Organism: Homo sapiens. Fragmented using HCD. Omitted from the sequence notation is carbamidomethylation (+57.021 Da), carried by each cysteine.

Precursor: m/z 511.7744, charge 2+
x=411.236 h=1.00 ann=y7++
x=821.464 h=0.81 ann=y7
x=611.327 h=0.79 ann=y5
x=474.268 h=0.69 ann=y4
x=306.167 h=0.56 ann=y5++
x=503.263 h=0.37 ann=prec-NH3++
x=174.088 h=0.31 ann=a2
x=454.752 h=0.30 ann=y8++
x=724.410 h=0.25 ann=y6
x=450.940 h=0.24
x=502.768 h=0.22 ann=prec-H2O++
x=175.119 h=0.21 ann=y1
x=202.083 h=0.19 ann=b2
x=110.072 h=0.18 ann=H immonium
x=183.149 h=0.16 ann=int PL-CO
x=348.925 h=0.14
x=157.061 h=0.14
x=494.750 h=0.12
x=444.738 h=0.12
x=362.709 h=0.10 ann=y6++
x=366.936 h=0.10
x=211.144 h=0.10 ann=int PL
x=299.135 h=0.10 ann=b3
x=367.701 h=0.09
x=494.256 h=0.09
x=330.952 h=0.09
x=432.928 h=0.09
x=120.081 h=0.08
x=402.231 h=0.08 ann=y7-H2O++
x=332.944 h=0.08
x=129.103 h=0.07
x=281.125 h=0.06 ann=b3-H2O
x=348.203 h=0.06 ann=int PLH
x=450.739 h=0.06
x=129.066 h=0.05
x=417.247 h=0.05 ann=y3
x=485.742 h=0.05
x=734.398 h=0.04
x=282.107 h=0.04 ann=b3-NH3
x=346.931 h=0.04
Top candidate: NSPLHGLER
Confidence: 99%
Next best: none found
Molecular formula: C43H71N15O14
Theoretical neutral mass: 1021.5305 Da
Error: +3.7 ppm
Species: Homo sapiens
Observed mass: 1021.534 Da